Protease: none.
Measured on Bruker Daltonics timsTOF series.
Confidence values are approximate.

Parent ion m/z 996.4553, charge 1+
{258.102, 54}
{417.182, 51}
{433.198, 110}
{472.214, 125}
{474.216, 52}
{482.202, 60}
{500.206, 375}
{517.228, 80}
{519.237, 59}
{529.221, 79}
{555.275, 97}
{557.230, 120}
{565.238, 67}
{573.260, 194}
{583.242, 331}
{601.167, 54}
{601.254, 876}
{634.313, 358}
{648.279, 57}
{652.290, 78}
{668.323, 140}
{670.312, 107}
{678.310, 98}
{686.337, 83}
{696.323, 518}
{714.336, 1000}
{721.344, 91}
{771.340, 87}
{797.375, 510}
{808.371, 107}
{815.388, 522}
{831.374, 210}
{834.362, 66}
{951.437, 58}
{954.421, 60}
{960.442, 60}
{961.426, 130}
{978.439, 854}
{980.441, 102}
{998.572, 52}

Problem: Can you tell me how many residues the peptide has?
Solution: Residue count: 9.

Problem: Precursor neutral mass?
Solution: It comes to 995.448 Da, via (m/z − 1.00728) × 1.

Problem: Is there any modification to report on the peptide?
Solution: No modification to report.

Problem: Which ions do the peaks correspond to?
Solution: y5 (634.313); y6 +S (721.344); y7 +S (808.371); b5 (500.206); b6 +T (601.254); b7 +L (714.336); b8 +T (815.388); b5-H2O (482.202); b6-H2O (583.242); b7-H2O (696.323); b8-H2O (797.375); a5 (472.214); a6 (573.260); a7 (686.337); p-H2O (978.439)

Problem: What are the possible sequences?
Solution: TSSSHTLTY
ID confidence: 99%

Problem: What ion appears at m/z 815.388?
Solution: The peak at m/z 815.388 is the ion b8, which here means the first 8 residues (TSSSHTLT), charge 1+.